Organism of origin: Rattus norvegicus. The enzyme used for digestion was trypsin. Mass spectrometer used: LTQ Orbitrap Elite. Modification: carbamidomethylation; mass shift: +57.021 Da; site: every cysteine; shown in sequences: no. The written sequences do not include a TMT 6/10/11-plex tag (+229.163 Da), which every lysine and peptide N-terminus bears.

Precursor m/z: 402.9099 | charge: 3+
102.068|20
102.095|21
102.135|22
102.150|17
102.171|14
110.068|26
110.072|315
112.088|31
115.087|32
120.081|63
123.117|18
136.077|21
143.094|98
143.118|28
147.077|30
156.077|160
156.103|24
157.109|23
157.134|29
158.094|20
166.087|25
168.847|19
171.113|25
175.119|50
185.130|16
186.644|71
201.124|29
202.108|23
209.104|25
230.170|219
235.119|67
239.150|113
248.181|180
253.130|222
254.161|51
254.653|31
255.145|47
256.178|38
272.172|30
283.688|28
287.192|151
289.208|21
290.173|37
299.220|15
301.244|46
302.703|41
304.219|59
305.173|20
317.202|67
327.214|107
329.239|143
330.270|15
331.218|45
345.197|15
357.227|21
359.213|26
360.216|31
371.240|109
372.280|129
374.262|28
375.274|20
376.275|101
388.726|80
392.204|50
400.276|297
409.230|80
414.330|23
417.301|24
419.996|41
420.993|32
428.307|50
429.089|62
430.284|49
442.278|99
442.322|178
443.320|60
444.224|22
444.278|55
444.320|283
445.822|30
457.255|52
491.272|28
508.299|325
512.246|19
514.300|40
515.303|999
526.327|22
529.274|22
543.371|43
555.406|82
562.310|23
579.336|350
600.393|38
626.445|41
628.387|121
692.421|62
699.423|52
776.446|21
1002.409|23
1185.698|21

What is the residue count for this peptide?
Residues: 9.

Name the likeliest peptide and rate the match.
GIDLAVRPH
Assignment confidence: 0.99

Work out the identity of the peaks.
110.072 is immonium H, 112.088 is immonium R-NH3, 143.118 is int. AV-CO, 156.077 is y1, 157.134 is int. LA-CO, 171.113 is int. AV, 185.130 is int. LA, 230.170 is tag ion, 235.119 is y2-H2O, 253.130 is y2, 254.161 is int. RP, 254.653 is y4(2+), 256.178 is int. VR, 287.192 is b1, 290.173 is y5(2+), 327.214 is int. AVR, 372.280 is a2, 392.204 is y3-NH3, 400.276 is b2, 409.230 is y3, 491.272 is y4-NH3, 508.299 is y4, 515.303 is b3, 526.327 is b8(2+), 562.310 is y5-NH3, 579.336 is y5, 600.393 is a4, 628.387 is b4, 692.421 is y6, 699.423 is b5

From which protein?
Zinc phosphodiesterase ELAC protein 2 (Elac2, Q8CGS5), residues 154 to 162.

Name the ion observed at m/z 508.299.
m/z 508.299 is assigned as y4, that is, the last 4 residues (VRPH), charge 1+.

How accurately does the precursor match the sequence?
Theoretical m/z = 402.9101, thus error = -0.4 ppm.